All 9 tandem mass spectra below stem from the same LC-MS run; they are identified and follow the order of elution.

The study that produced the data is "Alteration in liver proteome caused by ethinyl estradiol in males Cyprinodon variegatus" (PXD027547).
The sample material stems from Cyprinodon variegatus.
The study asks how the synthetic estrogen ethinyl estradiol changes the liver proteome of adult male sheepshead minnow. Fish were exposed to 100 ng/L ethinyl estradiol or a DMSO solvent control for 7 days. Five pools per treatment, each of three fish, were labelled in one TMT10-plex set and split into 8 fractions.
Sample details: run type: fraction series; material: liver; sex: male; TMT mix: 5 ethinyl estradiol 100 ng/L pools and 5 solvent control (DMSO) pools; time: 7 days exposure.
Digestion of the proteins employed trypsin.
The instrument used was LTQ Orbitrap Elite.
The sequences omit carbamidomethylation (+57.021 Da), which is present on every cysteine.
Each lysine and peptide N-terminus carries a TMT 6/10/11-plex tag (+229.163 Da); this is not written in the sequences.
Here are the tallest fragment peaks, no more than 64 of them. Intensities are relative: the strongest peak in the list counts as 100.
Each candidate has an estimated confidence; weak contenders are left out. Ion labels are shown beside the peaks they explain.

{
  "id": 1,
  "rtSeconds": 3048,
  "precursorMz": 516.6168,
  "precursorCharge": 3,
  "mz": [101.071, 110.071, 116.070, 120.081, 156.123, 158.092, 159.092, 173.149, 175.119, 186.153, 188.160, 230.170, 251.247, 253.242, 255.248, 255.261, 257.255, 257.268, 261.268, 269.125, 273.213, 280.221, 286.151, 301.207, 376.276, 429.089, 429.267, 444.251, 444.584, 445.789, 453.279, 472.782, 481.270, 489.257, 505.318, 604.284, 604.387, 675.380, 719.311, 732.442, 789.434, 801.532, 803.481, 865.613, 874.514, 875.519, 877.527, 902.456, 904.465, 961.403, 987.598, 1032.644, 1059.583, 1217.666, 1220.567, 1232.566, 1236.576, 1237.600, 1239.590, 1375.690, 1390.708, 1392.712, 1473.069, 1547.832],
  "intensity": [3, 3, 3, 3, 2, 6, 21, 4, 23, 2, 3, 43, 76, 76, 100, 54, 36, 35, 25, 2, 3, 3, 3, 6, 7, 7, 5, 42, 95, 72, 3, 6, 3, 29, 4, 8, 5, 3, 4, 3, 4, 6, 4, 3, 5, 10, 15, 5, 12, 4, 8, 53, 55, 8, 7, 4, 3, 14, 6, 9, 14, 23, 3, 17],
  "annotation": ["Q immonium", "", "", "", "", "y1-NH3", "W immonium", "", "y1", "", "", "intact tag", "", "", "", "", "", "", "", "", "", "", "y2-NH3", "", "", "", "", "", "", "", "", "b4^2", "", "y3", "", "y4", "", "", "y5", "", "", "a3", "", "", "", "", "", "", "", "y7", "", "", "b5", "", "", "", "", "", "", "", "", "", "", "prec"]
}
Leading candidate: KNQDDWQR
Confidence: strong
Not ruled out: none
Formula: C61[13C]8H108N18[15N]2O20; Calculated monoisotopic mass: 1546.8258 Da; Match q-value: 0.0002; Protein match: Pre-B-cell leukemia homeobox interacting protein 1a (A0A3Q2G0D5); Organism: Cyprinodon variegatus; Measured neutral mass: 1546.829 Da

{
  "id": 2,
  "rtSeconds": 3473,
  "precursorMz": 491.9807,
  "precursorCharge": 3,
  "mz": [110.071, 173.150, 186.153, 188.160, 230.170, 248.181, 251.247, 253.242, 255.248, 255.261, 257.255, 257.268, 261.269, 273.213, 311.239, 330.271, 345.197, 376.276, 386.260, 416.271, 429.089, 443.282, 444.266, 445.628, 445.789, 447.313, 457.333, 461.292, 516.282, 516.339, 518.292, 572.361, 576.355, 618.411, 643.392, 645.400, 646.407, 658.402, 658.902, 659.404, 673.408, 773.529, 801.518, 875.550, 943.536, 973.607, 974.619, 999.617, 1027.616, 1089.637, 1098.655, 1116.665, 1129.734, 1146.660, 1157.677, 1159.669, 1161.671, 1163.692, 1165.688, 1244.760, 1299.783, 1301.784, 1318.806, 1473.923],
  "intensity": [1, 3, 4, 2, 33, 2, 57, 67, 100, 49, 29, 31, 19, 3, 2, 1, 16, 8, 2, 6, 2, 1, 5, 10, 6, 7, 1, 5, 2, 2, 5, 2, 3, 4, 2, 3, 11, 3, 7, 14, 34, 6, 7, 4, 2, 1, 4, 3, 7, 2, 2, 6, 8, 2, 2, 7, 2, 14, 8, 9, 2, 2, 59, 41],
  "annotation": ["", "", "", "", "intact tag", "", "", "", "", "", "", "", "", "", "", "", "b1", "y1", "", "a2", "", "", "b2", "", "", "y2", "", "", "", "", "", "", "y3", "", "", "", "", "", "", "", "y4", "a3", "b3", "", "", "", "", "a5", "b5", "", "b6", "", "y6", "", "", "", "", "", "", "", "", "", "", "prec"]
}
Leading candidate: DVKPEAK
Confidence: strong
Not ruled out: none
Formula: C58[13C]12H119N12[15N]3O18; Calculated monoisotopic mass: 1472.9171 Da; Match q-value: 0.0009; Protein match: Aldehyde dehydrogenase (A0A3Q2CZ18); Organism: Cyprinodon variegatus; Measured neutral mass: 1472.920 Da

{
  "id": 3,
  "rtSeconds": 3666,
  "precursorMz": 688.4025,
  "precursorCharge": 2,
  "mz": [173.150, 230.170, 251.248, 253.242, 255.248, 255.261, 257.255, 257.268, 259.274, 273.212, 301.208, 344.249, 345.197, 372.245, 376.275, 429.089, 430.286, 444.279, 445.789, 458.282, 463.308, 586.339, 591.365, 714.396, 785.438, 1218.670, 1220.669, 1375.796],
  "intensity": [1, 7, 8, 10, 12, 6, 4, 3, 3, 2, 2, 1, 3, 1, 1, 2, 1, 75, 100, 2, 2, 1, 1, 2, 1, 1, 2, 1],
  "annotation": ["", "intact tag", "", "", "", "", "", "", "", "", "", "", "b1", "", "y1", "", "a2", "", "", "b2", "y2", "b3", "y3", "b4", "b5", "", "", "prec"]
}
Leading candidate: DLQQAQSK
Confidence: strong
Not ruled out: none
Formula: C53[13C]8H104N14[15N]2O19; Calculated monoisotopic mass: 1374.7873 Da; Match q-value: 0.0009; Protein match: Optineurin (A0A3Q2DNE4); Organism: Cyprinodon variegatus; Measured neutral mass: 1374.790 Da

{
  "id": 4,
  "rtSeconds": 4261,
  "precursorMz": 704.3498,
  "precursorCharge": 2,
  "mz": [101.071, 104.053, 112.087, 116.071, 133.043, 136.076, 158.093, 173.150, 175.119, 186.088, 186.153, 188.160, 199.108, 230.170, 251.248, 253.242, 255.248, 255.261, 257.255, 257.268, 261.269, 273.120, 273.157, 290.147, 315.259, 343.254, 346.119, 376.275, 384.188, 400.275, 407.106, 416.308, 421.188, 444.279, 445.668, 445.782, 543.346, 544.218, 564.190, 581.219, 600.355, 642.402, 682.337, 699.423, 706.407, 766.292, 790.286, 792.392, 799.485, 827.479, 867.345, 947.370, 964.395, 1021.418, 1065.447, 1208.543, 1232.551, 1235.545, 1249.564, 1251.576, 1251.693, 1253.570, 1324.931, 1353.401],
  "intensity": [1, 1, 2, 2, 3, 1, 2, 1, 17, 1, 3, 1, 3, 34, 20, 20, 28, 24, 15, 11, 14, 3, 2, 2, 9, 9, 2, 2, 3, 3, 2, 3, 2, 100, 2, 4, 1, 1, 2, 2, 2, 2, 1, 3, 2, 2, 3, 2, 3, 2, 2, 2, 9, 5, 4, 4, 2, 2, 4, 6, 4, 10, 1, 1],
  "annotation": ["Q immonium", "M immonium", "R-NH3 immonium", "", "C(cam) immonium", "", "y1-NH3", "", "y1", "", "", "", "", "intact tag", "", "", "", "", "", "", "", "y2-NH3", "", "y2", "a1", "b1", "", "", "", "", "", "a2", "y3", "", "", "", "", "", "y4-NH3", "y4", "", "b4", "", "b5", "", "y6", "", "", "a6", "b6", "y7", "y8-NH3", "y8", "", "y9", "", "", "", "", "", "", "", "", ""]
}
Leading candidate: LTPTGQCMDR
Confidence: very strong
Not ruled out: none
Formula: C54[13C]4H99N16[15N]O19S2; Calculated monoisotopic mass: 1406.6849 Da; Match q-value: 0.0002; Protein match: Fibrillin-1 (A0A3Q2E0A0); Organism: Cyprinodon variegatus; Measured neutral mass: 1406.685 Da

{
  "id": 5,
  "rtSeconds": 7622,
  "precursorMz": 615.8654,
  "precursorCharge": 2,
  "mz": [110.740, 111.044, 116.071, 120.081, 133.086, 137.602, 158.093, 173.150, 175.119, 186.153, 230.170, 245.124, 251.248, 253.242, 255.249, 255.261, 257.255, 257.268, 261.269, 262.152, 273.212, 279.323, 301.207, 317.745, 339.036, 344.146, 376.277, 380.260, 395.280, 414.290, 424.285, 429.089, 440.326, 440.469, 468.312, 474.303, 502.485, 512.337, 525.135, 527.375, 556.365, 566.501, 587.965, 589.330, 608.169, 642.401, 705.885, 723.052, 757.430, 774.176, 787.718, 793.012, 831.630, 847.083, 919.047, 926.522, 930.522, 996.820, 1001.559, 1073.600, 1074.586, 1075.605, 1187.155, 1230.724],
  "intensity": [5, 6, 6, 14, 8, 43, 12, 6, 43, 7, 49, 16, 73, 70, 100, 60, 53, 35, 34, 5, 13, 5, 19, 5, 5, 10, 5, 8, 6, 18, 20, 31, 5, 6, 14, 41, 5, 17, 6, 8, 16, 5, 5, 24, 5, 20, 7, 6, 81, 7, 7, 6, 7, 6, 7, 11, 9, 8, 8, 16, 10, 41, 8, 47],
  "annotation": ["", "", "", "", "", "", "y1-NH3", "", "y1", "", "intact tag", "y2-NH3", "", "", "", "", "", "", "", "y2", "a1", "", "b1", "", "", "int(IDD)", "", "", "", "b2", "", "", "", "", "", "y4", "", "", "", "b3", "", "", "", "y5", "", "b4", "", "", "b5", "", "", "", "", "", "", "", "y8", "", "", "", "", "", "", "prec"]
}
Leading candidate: ALIDDIVSR
Confidence: very strong
Not ruled out: none
Formula: C51[13C]4H96N13[15N]O17; Calculated monoisotopic mass: 1229.7182 Da; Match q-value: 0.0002; Measured neutral mass: 1229.716 Da

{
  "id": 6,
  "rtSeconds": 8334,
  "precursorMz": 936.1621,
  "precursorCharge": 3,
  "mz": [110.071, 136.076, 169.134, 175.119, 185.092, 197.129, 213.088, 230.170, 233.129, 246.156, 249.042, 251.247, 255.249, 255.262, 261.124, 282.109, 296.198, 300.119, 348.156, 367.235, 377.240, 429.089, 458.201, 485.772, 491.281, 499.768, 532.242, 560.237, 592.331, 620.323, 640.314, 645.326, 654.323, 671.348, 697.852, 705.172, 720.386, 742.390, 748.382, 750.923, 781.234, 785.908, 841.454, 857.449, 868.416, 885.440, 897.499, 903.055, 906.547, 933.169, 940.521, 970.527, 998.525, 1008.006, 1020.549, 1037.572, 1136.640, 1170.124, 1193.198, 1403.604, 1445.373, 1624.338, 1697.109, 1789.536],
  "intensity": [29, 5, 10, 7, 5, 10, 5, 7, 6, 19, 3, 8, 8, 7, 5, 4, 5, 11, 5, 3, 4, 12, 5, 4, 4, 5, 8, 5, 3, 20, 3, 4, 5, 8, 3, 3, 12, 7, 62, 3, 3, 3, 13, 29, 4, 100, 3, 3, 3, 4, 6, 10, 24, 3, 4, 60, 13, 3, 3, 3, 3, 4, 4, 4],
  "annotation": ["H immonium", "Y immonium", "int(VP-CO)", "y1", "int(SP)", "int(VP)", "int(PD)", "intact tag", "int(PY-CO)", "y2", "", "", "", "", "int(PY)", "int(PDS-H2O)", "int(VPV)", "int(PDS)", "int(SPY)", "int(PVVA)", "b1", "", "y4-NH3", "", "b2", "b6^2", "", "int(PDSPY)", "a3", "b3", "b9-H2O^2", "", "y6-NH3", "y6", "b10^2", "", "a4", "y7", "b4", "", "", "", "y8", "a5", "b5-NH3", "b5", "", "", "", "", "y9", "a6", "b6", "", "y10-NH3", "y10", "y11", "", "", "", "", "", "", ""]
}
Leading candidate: FNEQHIPDSPYLVPVVAPVNDAR
Confidence: very strong
Not ruled out: none
Formula: C125[13C]4H197N32[15N]O37; Calculated monoisotopic mass: 2805.4653 Da; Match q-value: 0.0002; Protein match: Filamin-B-like (A0A3Q2DPS8); Organism: Cyprinodon variegatus; Measured neutral mass: 2805.464 Da

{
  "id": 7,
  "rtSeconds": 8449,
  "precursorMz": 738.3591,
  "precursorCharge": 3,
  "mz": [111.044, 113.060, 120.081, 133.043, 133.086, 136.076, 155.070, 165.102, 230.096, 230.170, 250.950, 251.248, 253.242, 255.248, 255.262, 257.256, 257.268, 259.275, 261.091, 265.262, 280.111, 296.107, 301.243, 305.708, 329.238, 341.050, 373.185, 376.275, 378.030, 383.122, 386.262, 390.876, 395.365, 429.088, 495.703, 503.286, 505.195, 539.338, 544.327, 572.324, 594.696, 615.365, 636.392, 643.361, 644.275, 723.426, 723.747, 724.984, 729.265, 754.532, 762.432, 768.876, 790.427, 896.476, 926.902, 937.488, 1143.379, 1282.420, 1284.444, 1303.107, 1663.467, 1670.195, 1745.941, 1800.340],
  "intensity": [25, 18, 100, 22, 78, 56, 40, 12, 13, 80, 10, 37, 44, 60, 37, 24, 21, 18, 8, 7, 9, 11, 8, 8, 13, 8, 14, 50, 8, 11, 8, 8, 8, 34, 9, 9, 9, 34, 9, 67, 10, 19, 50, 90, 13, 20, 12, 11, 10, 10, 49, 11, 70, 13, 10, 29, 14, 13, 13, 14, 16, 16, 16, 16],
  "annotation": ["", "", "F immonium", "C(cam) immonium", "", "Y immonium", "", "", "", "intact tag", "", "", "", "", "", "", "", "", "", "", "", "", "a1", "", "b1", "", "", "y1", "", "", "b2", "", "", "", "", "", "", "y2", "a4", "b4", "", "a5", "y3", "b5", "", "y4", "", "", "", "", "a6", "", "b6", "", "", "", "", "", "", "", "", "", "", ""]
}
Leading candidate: VGGEAFFCYDDSPYK
Confidence: very strong
Not ruled out: none
Formula: C96[13C]8H147N19[15N]2O30S; Calculated monoisotopic mass: 2212.0553 Da; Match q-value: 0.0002; Protein match: Hydroxy-delta-5-steroid dehydrogenase, 3 beta- and steroid delta-isomerase (A0A3Q2E282); Organism: Cyprinodon variegatus; Measured neutral mass: 2212.055 Da

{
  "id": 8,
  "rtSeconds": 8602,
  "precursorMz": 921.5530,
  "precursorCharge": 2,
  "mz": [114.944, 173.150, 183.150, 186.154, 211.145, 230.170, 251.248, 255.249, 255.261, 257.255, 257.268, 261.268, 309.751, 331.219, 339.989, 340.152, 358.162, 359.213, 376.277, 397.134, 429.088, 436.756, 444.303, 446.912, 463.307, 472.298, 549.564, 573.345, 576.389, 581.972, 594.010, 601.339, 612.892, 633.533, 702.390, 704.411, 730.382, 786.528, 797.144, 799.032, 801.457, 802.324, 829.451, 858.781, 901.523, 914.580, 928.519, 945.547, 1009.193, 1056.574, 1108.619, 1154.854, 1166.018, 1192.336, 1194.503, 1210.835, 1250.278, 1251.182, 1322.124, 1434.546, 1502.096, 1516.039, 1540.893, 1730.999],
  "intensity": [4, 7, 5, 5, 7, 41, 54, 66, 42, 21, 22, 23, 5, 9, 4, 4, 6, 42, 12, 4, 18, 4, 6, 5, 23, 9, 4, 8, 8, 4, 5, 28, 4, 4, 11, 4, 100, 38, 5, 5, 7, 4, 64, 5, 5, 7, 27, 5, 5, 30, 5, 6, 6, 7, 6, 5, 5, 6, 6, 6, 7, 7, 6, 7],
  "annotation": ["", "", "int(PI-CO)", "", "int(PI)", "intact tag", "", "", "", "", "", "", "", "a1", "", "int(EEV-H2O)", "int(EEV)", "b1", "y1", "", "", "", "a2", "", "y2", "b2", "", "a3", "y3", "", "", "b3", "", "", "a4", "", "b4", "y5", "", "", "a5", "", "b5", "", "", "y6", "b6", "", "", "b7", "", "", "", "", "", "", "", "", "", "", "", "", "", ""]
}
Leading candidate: ELEEVVQPIISK
Confidence: very strong
Not ruled out: none
Formula: C78[13C]8H146N16[15N]2O25; Calculated monoisotopic mass: 1841.0916 Da; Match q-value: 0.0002; Protein match: Endoplasmic reticulum chaperone BIP (A0A3Q2EDD4); Organism: Cyprinodon variegatus; Measured neutral mass: 1841.091 Da

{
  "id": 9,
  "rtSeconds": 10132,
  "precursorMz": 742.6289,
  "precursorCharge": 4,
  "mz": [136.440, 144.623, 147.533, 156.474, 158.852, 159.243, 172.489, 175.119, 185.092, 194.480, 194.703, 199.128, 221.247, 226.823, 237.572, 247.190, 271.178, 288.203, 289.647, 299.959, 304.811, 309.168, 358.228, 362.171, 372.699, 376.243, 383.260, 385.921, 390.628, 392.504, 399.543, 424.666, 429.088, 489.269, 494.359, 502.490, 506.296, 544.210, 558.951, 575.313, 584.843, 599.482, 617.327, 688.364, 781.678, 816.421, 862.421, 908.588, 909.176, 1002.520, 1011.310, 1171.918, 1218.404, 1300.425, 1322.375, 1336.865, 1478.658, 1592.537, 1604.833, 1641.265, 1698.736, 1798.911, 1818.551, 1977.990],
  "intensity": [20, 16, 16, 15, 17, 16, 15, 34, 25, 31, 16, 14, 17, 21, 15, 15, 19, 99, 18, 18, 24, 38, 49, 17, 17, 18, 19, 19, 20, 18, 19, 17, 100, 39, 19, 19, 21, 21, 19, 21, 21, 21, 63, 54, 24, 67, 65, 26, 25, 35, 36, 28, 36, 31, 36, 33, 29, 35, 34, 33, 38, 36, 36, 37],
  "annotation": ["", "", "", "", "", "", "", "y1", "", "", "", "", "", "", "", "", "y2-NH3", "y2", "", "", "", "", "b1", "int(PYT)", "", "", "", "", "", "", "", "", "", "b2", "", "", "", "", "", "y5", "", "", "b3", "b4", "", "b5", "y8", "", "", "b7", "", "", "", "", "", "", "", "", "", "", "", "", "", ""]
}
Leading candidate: QMQAQVSPYTDNVVTTIAESTADLR
Confidence: strong
Not ruled out: none
Formula: C123[13C]4H208N33[15N]O45S; Calculated monoisotopic mass: 2966.4858 Da; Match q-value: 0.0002; Protein match: Apolipoprotein A-Ib (A0A3Q2D4Y7); Organism: Cyprinodon variegatus; Measured neutral mass: 2966.486 Da